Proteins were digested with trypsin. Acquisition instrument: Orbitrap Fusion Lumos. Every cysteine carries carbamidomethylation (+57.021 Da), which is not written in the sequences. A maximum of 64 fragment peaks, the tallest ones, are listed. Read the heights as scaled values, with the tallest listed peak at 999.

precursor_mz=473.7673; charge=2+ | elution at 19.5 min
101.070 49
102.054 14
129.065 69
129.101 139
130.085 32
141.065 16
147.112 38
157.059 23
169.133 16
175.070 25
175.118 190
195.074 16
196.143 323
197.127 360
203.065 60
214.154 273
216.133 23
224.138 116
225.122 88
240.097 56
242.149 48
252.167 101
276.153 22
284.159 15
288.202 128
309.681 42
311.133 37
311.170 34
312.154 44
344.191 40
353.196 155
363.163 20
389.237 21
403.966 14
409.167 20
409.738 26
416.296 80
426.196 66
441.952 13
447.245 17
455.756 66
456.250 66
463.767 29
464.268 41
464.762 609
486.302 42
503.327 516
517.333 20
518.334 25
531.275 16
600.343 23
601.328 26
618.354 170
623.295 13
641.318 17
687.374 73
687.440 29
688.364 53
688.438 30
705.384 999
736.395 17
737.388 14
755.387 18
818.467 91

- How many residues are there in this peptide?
  8 amino acid residues.

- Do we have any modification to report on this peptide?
  No modification to report.

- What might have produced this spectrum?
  {"QLSDSKLR": "firm"}

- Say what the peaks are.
  101.070 (a1); 175.070 (int SD-CO); 175.118 (y1); 203.065 (int SD); 214.154 (a2); 216.133 (int SK); 224.138 (b2-H2O); 225.122 (b2-NH3); 242.149 (b2); 252.167 (y4++); 288.202 (y2); 309.681 (y5++); 311.170 (b3-H2O); 312.154 (b3-NH3); 344.191 (y6-H2O++); 353.196 (y6++); 409.738 (y7++); 416.296 (y3); 426.196 (b4-H2O); 464.762 (precursor-H2O++); 486.302 (y4-NH3); 503.327 (y4); 600.343 (y5-H2O); 601.328 (y5-NH3); 618.354 (y5); 641.318 (b6-H2O); 687.374 (y6-H2O); 688.364 (y6-NH3); 705.384 (y6); 755.387 (b7-NH3); 818.467 (y7)

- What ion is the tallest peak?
  Ion: y6. m/z: 705.384. Corresponds to the last 6 residues (SDSKLR), charge 1+.

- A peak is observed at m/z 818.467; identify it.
  mz=818.467; ion=y7; description=the last 7 residues (LSDSKLR), charge 1+

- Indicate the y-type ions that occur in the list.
  y1, y2, y3, y4, y5, y6 and y7.

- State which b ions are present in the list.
  b2.